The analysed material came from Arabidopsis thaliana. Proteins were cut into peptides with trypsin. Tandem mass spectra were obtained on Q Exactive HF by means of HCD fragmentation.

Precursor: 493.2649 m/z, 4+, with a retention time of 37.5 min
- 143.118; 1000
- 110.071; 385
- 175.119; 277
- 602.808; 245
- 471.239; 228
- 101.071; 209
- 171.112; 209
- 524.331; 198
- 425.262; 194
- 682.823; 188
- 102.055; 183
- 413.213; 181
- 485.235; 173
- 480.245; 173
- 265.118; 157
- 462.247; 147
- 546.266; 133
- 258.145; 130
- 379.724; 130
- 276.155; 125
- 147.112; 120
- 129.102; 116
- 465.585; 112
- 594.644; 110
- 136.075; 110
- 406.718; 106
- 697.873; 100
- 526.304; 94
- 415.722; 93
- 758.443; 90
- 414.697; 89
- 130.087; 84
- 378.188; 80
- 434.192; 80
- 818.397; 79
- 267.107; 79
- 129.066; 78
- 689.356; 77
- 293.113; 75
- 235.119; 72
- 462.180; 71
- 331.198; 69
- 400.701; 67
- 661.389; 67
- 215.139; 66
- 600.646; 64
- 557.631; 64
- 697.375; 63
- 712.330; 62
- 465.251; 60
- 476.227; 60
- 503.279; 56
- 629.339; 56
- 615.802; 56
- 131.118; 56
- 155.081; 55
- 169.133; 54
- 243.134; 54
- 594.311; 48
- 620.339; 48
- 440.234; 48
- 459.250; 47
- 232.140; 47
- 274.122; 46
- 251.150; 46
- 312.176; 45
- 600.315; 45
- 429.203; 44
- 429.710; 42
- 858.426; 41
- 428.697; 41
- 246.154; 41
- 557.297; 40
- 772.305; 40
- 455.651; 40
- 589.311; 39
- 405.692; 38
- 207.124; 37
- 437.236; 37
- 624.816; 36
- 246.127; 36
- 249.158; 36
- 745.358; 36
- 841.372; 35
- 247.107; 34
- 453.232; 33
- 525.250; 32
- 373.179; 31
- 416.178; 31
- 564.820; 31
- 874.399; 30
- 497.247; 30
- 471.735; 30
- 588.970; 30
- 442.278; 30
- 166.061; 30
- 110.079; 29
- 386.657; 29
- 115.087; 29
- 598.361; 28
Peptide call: GLEYLHEK[Carbamidomethyl]ANPHVIHR 60%; alternatively anything else 40%
Precursor neutral mass: 1969.030 Da
Fragment assignments:
ion	m/z
a(2)	143.118
H immonium	110.071
y(1)	175.119
b(2)	171.112
y(4)	524.331
y(3)	425.262
E immonium	102.055
y(6)(2+)	379.724
y(11)(3+)	465.585
Y immonium	136.075
y(11)(2+)	697.873
y(6)	758.443
y(11)-17(2+)	689.356
y(5)(2+)	331.198
y(5)	661.389
y(14)(3+)	600.646
y(13)(3+)	557.631
y(12)(3+)	503.279
y(10)(2+)	629.339
y(10)-18(2+)	620.339
y(2)	312.176
y(9)(2+)	564.820